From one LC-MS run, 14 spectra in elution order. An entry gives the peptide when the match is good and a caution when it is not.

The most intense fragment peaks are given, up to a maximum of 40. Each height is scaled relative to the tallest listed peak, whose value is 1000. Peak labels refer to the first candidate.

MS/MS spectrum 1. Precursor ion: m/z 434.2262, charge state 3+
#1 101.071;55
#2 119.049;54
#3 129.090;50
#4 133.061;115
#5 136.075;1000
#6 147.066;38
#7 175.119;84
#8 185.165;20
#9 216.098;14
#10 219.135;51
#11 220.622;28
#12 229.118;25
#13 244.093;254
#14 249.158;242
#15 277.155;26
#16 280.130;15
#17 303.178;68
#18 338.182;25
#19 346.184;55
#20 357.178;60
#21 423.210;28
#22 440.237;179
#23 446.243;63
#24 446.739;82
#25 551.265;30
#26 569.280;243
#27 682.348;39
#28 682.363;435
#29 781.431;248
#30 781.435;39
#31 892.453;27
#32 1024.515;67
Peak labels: 175.119 (y1 +R), 303.178 (y2 +Q), 440.237 (y3 +H), 220.622 (y3^2), 569.280 (y4 +E), 682.363 (y5 +L), 781.431 (y6 +V), 1024.515 (y8 +DQ), 277.155 (b2 +YL), 423.210 (y3-NH3), 551.265 (y4-H2O), 446.243 (y7-H2O^2), 446.739 (y7-NH3^2), 249.158 (a2), 216.098 (int. DQ-CO), 229.118 (int. LD), 244.093 (int. DQ), 357.178 (int. LDQ), 101.071 (immonium Q), 136.075 (immonium Y)
What it could be: {"YLDQVLEHQR": "99%"}
Calculated monoisotopic mass: 1299.6571 Da | Intensity explained: 86% | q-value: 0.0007 | Neutral mass: 1299.657 Da

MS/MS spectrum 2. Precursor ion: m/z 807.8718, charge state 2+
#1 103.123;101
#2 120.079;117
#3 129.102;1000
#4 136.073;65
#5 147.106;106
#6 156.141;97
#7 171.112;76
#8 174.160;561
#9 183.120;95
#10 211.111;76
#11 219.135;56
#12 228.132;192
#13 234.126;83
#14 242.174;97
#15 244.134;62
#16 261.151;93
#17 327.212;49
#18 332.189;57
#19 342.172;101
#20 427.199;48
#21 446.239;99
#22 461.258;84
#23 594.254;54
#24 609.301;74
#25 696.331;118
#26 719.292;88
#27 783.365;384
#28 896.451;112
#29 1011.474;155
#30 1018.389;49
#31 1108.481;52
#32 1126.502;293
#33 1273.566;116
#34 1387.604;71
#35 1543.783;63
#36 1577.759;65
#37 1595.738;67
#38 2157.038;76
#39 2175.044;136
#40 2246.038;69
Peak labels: 261.151 (y2 +NK), 332.189 (y3 +A), 446.239 (y4 +N), 609.301 (y5 +Y), 696.331 (y6 +S), 783.365 (y7 +S), 896.451 (y8 +I), 1011.474 (y9 +D), 1126.502 (y10 +D), 1273.566 (y11 +F), 1387.604 (y12 +N), 228.132 (b2 +LN), 342.172 (b3 +N), 719.292 (b6 +FDD), 129.102 (y1-H2O), 244.134 (y2-NH3), 1108.481 (y10-H2O), 211.111 (b2-NH3), 120.079 (immonium F), 136.073 (immonium Y)
What it could be: {"LNNFDDISSYNANK": "99%"}
Calculated monoisotopic mass: 1613.7322 Da | Intensity explained: 62% | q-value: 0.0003 | Neutral mass: 1613.729 Da

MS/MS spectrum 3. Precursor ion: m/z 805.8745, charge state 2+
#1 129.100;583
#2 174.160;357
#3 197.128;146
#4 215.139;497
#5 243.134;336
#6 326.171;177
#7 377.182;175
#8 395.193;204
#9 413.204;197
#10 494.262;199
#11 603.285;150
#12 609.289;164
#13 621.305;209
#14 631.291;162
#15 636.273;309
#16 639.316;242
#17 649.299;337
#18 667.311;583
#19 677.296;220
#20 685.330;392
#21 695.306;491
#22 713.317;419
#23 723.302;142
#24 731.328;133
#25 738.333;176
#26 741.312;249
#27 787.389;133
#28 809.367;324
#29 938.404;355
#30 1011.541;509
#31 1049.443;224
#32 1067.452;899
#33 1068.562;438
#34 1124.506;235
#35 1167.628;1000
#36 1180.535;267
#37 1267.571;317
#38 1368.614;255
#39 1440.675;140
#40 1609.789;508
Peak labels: 494.262 (y4), 609.289 (y5 +D), 738.333 (y6 +E), 809.367 (y7 +A), 938.404 (y8 +E), 1067.452 (y9 +E), 1180.535 (y10 +I), 1267.571 (y11 +S), 1368.614 (y12 +T), 243.134 (b2 +EL), 1049.443 (y9-H2O), 326.171 (b3-H2O), 413.204 (b4-H2O), 215.139 (a2)
What it could be: {"ELTSIEEAEDFAEK": "99%"}
Calculated monoisotopic mass: 1609.7359 Da | Intensity explained: 34% | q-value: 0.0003 | Neutral mass: 1609.734 Da

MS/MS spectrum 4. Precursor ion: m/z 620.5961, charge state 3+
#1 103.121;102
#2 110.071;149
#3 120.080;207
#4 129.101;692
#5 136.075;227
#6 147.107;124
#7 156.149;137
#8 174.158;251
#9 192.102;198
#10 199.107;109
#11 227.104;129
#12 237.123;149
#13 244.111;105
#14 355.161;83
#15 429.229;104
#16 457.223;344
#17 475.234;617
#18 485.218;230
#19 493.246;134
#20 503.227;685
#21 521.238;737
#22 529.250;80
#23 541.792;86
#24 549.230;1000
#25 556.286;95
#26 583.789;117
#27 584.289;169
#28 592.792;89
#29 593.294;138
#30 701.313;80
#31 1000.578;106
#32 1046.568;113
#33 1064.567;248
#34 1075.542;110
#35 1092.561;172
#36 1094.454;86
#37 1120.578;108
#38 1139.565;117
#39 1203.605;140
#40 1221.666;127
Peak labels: 701.313 (y6), 1094.454 (y9 +FDM), 129.101 (y1-H2O), 237.123 (a2), 110.071 (immonium H), 120.080 (immonium F), 136.075 (immonium Y)
What it could be: {"YTPEQFFDMHDMGNK": "60%"}
Neutral mass: 1858.766 Da

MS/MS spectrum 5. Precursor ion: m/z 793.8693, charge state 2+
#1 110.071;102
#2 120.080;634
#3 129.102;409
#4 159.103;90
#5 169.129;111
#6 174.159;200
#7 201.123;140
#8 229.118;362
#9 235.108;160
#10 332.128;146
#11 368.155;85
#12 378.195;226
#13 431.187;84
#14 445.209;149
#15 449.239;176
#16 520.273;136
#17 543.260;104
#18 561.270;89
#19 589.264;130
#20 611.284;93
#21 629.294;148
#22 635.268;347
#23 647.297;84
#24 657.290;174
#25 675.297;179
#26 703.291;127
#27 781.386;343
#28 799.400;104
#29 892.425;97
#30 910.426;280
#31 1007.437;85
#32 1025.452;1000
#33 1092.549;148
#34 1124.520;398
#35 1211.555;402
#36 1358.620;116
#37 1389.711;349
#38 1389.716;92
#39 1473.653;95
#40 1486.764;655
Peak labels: 378.195 (y4), 449.239 (y5 +A), 520.273 (y6 +A), 781.386 (y8 +FN), 910.426 (y9 +E), 1025.452 (y10 +D), 1124.520 (y11 +V), 1211.555 (y12 +S), 1358.620 (y13 +F), 1473.653 (y14 +D), 229.118 (b2 +ID), 129.102 (y1-H2O), 892.425 (y9-H2O), 1007.437 (y10-H2O), 445.209 (b4-H2O), 201.123 (a2), 235.108 (int. FS), 120.080 (immonium F)
What it could be: {"IDFSVDEFNAASGSK": "99%"}
Calculated monoisotopic mass: 1585.7260 Da | Intensity explained: 59% | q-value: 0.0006 | Neutral mass: 1585.724 Da

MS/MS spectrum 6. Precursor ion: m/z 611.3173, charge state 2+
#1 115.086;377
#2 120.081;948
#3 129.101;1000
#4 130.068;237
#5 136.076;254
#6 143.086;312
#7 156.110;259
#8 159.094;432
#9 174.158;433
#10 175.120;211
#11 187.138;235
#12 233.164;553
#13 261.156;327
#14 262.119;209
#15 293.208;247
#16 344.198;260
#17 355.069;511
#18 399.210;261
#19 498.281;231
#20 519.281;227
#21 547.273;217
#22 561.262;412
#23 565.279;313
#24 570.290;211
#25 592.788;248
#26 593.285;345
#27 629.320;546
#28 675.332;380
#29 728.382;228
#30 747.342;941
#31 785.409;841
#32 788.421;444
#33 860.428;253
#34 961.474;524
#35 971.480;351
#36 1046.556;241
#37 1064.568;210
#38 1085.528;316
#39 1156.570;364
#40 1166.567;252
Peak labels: 561.262 (y5), 747.342 (y6 +W), 860.428 (y7 +I), 961.474 (y8 +T), 129.101 (y1-H2O), 344.198 (b3-H2O), 233.164 (a2), 120.081 (immonium F), 159.094 (immonium W)
What it could be: {"IFTIWGNDQK": "90%"}
Calculated monoisotopic mass: 1220.6190 Da | Intensity explained: 35% | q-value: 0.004 | Neutral mass: 1220.620 Da
Probable co-eluting peptide: AANDSFAANWGVMVSHR (3+), giving 175.120 (y1), 399.210 (y3), 498.281 (y4), 629.320 (y5), 785.409 (y7), 1085.528 (y9), 1156.570 (y10)

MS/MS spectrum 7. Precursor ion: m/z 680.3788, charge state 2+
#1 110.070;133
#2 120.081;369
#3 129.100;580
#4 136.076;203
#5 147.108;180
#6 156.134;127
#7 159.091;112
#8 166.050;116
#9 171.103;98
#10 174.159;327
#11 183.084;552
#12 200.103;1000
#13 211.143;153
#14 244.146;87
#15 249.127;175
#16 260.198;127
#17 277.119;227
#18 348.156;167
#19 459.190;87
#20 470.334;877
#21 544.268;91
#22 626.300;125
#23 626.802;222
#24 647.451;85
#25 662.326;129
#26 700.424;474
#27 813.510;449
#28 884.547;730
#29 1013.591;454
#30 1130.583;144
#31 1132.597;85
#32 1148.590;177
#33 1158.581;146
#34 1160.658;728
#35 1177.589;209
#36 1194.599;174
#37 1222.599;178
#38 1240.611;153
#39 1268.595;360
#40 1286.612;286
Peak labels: 260.198 (y2 +IK), 470.334 (y4 +PL), 700.424 (y6 +TE), 813.510 (y7 +L), 884.547 (y8 +A), 1013.591 (y9 +E), 1160.658 (y10 +F), 200.103 (b2 +AQ), 459.190 (b4-NH3), 211.143 (int. PL), 277.119 (int. FE), 348.156 (int. FEA), 120.081 (immonium F)
What it could be: {"AQFEALTEPLIK": "99%"}
Calculated monoisotopic mass: 1358.7446 Da | Intensity explained: 53% | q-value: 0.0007 | Neutral mass: 1358.743 Da

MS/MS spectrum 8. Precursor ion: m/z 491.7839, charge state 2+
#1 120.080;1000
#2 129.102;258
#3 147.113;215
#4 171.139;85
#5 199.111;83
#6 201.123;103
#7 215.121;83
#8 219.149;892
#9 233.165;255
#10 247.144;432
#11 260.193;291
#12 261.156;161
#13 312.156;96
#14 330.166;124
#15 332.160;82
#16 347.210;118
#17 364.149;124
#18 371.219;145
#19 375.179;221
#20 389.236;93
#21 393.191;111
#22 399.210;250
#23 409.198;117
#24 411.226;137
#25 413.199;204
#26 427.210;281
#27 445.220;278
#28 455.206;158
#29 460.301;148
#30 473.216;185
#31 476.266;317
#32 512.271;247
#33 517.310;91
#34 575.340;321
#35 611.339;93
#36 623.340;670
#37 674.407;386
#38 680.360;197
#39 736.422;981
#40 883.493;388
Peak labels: 147.113 (y1 +K), 260.193 (y2 +L), 389.236 (y3 +E), 476.266 (y4 +S), 623.340 (y5 +F), 736.422 (y6 +I), 883.493 (y7 +F), 247.144 (b2 +VF), 129.102 (y1-H2O), 219.149 (a2), 312.156 (int. SEL-H2O), 330.166 (int. SEL), 364.149 (int. FSE), 120.080 (immonium F)
What it could be: {"VFIFSELK": "99%"}
Calculated monoisotopic mass: 981.5535 Da | Intensity explained: 56% | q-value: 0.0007 | Neutral mass: 981.553 Da

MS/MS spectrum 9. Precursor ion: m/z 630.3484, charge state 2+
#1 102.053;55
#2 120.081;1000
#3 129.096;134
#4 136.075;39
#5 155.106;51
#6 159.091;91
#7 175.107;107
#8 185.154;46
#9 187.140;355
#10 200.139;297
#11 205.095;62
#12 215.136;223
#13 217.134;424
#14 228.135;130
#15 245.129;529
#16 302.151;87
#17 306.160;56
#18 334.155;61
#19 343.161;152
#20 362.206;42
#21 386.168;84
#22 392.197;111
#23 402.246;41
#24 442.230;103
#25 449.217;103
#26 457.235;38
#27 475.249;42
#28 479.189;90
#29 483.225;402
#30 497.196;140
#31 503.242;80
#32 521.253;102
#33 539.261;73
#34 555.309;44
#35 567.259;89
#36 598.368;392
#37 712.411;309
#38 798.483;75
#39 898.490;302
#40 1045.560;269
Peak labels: 402.246 (y3 +INR), 598.368 (y5 +PV), 712.411 (y6 +N), 898.490 (y7 +W), 1045.560 (y8 +F), 215.136 (b2 +TL), 362.206 (b3 +F), 120.081 (immonium F), 159.091 (immonium W)
What it could be: {"TLFWNPVINR": "99%"}
Calculated monoisotopic mass: 1258.6822 Da | Intensity explained: 39% | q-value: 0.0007 | Neutral mass: 1258.682 Da

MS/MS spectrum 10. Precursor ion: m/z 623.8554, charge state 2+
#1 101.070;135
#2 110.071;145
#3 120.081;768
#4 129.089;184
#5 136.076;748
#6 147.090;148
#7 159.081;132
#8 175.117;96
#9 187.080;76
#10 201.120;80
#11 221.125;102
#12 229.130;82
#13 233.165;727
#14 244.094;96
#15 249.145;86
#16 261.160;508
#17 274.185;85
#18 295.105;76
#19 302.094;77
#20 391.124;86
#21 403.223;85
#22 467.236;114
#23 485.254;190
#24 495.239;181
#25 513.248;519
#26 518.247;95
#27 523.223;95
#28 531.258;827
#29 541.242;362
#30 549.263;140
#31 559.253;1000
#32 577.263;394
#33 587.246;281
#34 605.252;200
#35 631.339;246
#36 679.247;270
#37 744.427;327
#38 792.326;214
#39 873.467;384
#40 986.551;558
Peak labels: 175.117 (y1 +R), 274.185 (y2 +V), 403.223 (y3 +E), 518.247 (y4 +D), 631.339 (y5 +I), 744.427 (y6 +I), 873.467 (y7 +E), 986.551 (y8 +L), 261.160 (b2 +FL), 233.165 (a2), 120.081 (immonium F)
What it could be: {"FLLEIIDEVR": "99%"}
Calculated monoisotopic mass: 1245.6969 Da | Intensity explained: 36% | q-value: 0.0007 | Neutral mass: 1245.696 Da

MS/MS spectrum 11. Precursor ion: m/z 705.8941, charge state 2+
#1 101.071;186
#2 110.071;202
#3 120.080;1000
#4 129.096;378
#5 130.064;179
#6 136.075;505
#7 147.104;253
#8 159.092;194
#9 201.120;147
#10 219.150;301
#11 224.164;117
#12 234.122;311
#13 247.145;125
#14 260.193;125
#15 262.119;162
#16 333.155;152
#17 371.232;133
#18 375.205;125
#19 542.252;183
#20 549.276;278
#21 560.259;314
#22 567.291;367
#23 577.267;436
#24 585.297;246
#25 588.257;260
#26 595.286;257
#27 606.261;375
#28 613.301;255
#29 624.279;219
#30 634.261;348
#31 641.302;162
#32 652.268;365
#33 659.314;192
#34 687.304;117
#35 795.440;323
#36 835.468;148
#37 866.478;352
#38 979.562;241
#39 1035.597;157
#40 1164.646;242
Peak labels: 260.193 (y2 +IK), 795.440 (y7), 866.478 (y8 +A), 979.562 (y9 +L), 1164.646 (y11 +GQ), 247.145 (b2 +VF), 219.150 (a2), 333.155 (int. FGQ), 101.071 (immonium Q), 120.080 (immonium F)
What it could be: {"VFGQLAGFLMSIK": "90%"}
Calculated monoisotopic mass: 1409.7741 Da | Intensity explained: 29% | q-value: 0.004 | Neutral mass: 1409.774 Da

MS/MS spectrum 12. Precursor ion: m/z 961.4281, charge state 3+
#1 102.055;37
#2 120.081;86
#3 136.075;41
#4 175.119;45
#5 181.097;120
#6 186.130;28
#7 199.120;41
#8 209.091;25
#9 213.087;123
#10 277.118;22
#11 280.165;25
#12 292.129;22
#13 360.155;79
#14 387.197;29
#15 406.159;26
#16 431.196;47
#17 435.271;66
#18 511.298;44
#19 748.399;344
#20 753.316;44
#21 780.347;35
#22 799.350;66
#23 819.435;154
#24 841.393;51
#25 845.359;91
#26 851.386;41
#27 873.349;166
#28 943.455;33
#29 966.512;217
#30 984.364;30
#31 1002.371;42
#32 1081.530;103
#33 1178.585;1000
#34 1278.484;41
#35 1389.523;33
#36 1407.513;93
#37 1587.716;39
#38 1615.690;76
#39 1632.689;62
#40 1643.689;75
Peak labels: 175.119 (y1 +R), 435.271 (y3 +FL), 748.399 (y6 +PTD), 819.435 (y7 +A), 966.512 (y8 +F), 1081.530 (y9 +D), 1178.585 (y10 +P), 1002.371 (b9), 1278.484 (b11 +FE), 1407.513 (b12 +E), 984.364 (b9-H2O), 1389.523 (b12-H2O), 213.087 (int. PD), 277.118 (int. EF), 360.155 (int. PDF), 406.159 (int. EFE), 431.196 (int. PDFA), 102.055 (immonium E), 120.081 (immonium F), 136.075 (immonium Y)
What it could be: {"YGSDDFSTEFEEPTVPDFAPTDFLR": "90%"}
Calculated monoisotopic mass: 2881.2607 Da | Intensity explained: 70% | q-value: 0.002 | Neutral mass: 2881.262 Da

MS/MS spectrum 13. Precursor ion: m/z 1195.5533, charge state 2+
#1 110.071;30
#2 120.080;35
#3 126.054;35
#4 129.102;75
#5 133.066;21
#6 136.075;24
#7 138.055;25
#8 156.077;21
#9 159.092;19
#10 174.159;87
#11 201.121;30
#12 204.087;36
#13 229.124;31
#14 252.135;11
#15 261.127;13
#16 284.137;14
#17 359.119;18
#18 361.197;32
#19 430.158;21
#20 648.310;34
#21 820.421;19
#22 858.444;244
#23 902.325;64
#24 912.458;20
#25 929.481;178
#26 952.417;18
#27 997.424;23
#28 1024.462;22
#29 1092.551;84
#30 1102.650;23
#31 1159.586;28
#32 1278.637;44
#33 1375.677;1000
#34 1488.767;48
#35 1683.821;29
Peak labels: 361.197 (y2 +WR), 648.310 (y5 +TGE), 858.444 (y7 +PL), 929.481 (y8 +A), 1092.551 (y9 +Y), 1278.637 (y10 +W), 1375.677 (y11 +P), 1488.767 (y12 +I), 902.325 (b8), 912.458 (y8-NH3), 997.424 (b9-H2O), 201.121 (a2), 284.137 (int. PW), 359.119 (int. DNE), 430.158 (int. ADNE), 136.075 (immonium Y), 159.092 (immonium W)
What it could be: {"DLADNEDEIPWYAPLTGEWR": "90%"}
Calculated monoisotopic mass: 2389.0863 Da | Intensity explained: 77% | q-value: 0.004 | Neutral mass: 2389.092 Da

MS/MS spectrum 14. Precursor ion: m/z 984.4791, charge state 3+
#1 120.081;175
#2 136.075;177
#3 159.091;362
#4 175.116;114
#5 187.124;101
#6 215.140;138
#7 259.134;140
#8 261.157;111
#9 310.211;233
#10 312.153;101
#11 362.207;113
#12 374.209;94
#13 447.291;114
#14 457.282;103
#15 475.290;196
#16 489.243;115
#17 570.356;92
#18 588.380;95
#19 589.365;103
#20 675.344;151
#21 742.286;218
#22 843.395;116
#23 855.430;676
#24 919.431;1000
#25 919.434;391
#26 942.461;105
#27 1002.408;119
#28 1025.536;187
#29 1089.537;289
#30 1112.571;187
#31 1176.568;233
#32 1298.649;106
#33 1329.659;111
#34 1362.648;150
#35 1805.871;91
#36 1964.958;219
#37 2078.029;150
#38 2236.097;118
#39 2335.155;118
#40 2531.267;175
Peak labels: 175.116 (y1 +R), 374.209 (y3 +QA), 489.243 (y4 +D), 675.344 (y6 +SV), 919.431 (y8 +PM(ox)), 1089.537 (y10 +GL), 1176.568 (y11 +S), 1362.648 (y12 +W), 215.140 (b2 +LT), 475.290 (b4 +LF), 588.380 (b5 +L), 1329.659 (b12), 855.430 (y8-CH4SO), 1025.536 (y10-CH4SO), 1112.571 (y11-CH4SO), 1298.649 (y12-CH4SO), 310.211 (b3-H2O), 457.282 (b4-H2O), 312.153 (int. PDV), 362.207 (int. TLF), 120.081 (immonium F), 159.091 (immonium W)
What it could be: {"LTLFLPDVDAEDIM(ox)WSGLPM(ox)SVDQAR": "90%"}
Calculated monoisotopic mass: 2950.4092 Da | Intensity explained: 65% | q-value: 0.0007 | Neutral mass: 2950.415 Da

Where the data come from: Digestion of the proteins employed trypsin.